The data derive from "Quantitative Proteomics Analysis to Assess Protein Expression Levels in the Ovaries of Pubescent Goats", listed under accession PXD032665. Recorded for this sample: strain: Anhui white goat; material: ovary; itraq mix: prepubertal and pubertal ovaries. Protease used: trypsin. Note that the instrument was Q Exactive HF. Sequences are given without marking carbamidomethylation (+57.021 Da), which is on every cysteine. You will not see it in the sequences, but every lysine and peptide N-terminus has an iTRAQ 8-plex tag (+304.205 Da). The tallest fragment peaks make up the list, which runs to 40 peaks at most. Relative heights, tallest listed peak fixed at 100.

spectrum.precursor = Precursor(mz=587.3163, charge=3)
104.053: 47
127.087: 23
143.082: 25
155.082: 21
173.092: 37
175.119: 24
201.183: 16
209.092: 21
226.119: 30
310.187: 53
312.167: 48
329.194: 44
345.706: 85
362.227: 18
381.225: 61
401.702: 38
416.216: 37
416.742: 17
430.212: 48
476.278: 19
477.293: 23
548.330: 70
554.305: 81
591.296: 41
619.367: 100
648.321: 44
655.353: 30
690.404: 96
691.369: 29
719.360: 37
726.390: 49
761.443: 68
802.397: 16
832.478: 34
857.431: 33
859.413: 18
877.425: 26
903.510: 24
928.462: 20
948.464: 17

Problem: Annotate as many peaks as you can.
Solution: 175.119 y1, 329.194 y3, 554.305 y5, 655.353 y6, 726.390 y7, 857.431 y8, 928.462 y9, 477.293 b2, 548.330 b3, 619.367 b4, 690.404 b5, 761.443 b6, 832.478 b7, 903.510 b8, 312.167 y3-NH3, 127.087 int. PG-CO, 143.082 int. AA, 155.082 int. PG, 173.092 int. AT, 226.119 int. PQ, 104.053 immonium M

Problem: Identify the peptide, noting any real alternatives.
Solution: TAAAAAAAMATPQPGR [firm]

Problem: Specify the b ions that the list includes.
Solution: b2, b3, b4, b5, b6, b7 and b8.

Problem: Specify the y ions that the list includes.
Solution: y1, y3, y5, y6, y7, y8 and y9.

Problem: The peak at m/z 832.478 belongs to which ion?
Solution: That peak, m/z 832.478, is b7: the first 7 residues (TAAAAAA), charge 1+.